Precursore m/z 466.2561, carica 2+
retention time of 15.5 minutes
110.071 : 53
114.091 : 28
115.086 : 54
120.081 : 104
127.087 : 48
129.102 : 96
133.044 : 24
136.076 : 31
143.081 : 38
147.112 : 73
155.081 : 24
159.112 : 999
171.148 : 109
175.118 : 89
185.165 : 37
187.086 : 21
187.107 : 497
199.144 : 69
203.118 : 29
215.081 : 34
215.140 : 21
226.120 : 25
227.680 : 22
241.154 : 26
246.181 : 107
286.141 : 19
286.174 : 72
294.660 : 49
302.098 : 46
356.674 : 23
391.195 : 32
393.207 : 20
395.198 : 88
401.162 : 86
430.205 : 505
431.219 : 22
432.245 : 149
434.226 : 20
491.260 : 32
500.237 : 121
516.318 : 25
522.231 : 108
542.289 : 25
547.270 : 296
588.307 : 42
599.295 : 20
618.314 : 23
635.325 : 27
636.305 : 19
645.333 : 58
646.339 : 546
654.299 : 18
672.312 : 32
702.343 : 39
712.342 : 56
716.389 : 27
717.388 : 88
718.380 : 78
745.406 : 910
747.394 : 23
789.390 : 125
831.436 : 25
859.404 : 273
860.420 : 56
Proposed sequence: SVVVDGEVK
Certainty: firm, 99%
Modifications: none; Elemental formula: C40H70N10O15; Theoretical neutral mass: 930.5022 Da; Precursor error: -4.9 ppm; Bond coverage: 6 of 8; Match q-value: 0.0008; Order not fixed by the main ion series: S1-V2, G6-E7
Assigned peaks: 129.102 is y1-H2O, 147.112 is y1, 159.112 is a2, 171.148 is VV-CO internal, 187.107 is b2, 199.144 is VV internal, 246.181 is y2, 286.141 is GEV internal, 286.174 is b3, 302.098 is DGE internal, 432.245 is y4, 547.270 is y5, 646.339 is y6, 745.406 is y7

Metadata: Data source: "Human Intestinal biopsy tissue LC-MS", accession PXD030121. Organism of origin: Homo sapiens. Proteomic analysis of colon biopsy tissue from ulcerative colitis patients, comparing responders and non-responders to infliximab, and severe versus mild disease without infliximab history. The aim is to identify candidate drug targets and predictors of non-response to infliximab. Recorded for this sample: material: colon biopsy tissue; clinical group: severe ulcerative colitis; treatment: none (no infliximab history). Cleavage enzyme: trypsin. Acquisition: HCD on Orbitrap Exploris 480.